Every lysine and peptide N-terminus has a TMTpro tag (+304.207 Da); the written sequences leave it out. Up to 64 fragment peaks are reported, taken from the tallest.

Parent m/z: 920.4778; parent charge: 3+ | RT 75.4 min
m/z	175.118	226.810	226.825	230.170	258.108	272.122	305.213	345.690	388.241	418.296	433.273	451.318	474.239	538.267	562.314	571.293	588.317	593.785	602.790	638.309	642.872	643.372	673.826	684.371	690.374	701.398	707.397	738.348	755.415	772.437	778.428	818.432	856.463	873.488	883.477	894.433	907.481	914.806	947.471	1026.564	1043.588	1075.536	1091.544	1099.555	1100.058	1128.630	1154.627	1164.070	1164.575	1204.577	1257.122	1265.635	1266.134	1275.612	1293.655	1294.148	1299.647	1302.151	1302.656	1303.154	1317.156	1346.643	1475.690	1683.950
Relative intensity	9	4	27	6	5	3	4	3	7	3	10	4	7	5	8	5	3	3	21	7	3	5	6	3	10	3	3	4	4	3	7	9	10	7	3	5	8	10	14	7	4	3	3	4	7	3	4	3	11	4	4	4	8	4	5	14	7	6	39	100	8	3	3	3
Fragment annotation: y_1 (175.118), y_3 (388.241), y_5 (588.317), y_6 (701.398), y_7 (772.437), y_8 (873.488), y_10 (1043.588), y_12++ (642.872), y_13++ (707.397), y_15++ (778.428), y_20++ (1099.555), y_21++ (1164.070), b_1 (433.273), b_2 (562.314), b_3 (690.374), b_4 (818.432), b_5 (947.471), b_6 (1075.536), b_7 (1204.577), b_8 (1275.612), b_9 (1346.643), b_10 (1475.690), y_5-NH3 (571.293), y_6-NH3 (684.371), y_7-NH3 (755.415), y_8-NH3 (856.463), y_10-NH3 (1026.564), y_11-NH3 (1154.627), prec-NH3+++ (914.806), int(AEG) (258.108), int(EAA) (272.122), cleaved tag (305.213), y_12++ iso1 (643.372), y_20++ iso1 (1100.058)
Candidate peptides:
1. QEQQEQEAAELQAVTAIAEGRR 0.99
Mods: only the fixed ones
Calculated mass: 2758.4170 Da
Error: -2.0 ppm
Bonds covered: 17 of 21

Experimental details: The digesting enzyme was trypsin. Source instrument: Orbitrap Fusion Lumos.